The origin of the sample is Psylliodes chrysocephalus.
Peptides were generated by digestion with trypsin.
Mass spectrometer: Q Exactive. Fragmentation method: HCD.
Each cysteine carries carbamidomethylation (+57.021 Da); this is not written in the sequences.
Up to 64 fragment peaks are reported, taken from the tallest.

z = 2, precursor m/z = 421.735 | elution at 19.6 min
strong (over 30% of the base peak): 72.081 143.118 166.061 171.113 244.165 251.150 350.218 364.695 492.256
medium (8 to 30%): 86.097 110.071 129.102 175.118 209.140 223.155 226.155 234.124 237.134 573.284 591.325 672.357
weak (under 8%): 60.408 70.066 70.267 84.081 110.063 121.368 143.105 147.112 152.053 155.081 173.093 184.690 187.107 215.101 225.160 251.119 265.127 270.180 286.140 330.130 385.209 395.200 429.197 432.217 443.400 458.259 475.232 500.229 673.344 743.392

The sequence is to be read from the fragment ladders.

Precursor: m/z 421.735; charge: 2+; neutral mass: 841.455 Da.

y ladder as read from the C-terminus, with water plus a proton (19.018) as the base:
y1 147.112: +128.094 = K
y2 244.165: +97.053 = P
y4 458.259: +214.094 = a gap that fits D + V (order open)
y5 573.284: +115.025 = D
y6 672.357: +99.073 = V
y7 743.392: +71.035 = A
Gap from the last y ion to MH+: 99.07 = V

b fragments, read from the N-terminus, starting with one proton (1.007):
b2 171.113: +170.106 = a gap that fits A + V, or G + L/I (order open)
b3 270.180: +99.067 = V
b4 385.209: +115.029 = D

The steps fix VAVD[214.094 Da]PK, where a mass stands for residues that they leave open.

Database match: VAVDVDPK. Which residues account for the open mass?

VD weighs 214.095, for the gap of 214.094.
Peptide mass: 841.455 Da (calculated).

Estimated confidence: near certain, 99%
What each peak is: y(1)+ = 147.112; y(2)+ = 244.165; y(4)+ = 458.259; y(5)+ = 573.284; y(6)+ = 672.357; y(7)+ = 743.392; b(2)+ = 171.113; b(3)+ = 270.180; b(4)+ = 385.209; y(1)-H2O+ = 129.102; y(2)-H2O+ = 226.155; a(2)+ = 143.118; int. AVD = 286.140; int. DVD = 330.130; int. VDVD = 429.197; immonium P = 70.066; immonium V = 72.081; immonium K-NH3 = 84.081